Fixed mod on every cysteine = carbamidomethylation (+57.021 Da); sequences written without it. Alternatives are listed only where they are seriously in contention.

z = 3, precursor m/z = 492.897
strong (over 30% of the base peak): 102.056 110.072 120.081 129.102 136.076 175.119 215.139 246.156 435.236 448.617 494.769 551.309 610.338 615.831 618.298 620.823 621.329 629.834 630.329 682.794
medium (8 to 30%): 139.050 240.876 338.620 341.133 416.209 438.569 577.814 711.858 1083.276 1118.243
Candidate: unassigned
Precursor neutral mass: 1475.669 Da

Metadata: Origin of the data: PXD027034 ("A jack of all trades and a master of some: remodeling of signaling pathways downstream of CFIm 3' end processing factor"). The material is from Homo sapiens. The sample: material: cultured cells (cell line). The data come from Q Exactive HF.